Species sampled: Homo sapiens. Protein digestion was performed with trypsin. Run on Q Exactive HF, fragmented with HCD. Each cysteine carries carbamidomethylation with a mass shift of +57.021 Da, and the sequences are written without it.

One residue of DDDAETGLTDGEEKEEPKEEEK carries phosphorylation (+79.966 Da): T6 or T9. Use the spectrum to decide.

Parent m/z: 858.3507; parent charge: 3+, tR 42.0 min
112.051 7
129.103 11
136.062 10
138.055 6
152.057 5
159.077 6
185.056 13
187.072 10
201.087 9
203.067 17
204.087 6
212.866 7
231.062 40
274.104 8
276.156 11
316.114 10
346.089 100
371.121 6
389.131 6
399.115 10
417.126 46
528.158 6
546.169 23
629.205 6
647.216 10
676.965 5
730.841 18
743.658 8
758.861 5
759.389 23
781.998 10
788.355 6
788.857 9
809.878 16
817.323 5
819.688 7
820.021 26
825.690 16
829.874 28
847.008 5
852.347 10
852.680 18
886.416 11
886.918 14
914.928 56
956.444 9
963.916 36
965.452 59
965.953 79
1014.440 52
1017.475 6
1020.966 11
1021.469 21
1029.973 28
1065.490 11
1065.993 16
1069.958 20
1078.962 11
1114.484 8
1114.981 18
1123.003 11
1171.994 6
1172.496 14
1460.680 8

Localized to T9: DDDAETGLT[+79.9663]DGEEKEEPKEEEK. The ion evidence from b6+ at 647.216, b8+ at 817.323 and y16++ at 963.916 matches a modified T9 and not a modification on T6.

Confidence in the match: 0.99
Peak identities:
- y2+, 276.156
- y6+, 759.389
- y8+, 1017.475
- y12+, 1460.680
- y12++, 730.841
- y13++, 788.355
- y16++, 963.916
- y17++, 1014.440
- y18++, 1078.962
- y19++, 1114.484
- y20++, 1171.994
- b2+, 231.062
- b3+, 346.089
- b4+, 417.126
- b5+, 546.169
- b6+, 647.216
- b8+, 817.323
- y1-H2O+, 129.103
- y14-H3PO4++, 829.874
- y15-H3PO4++, 886.416
- y16-H3PO4++, 914.928
- y17-H3PO4++, 965.452
- y18-H3PO4++, 1029.973
- y18-H2O++, 1069.958
- y19-H3PO4++, 1065.490
- y20-H3PO4++, 1123.003
- b4-H2O+, 399.115
- b5-H2O+, 528.158
- b6-H2O+, 629.205
- a2+, 203.067
- a4+, 389.131
- prec-H3PO4+++, 825.690
- prec-H2O+++, 852.347
- prec-NH3+++, 852.680
- int. TG, 159.077
- int. DA, 187.072
- int. AE, 201.087
- int. DAE, 316.114
- y13++ iso1, 788.857
- y15-H3PO4++ iso1, 886.918
- y17-H3PO4++ iso1, 965.953
- y19-H3PO4++ iso1, 1065.993
- y19++ iso1, 1114.981
- y20++ iso1, 1172.496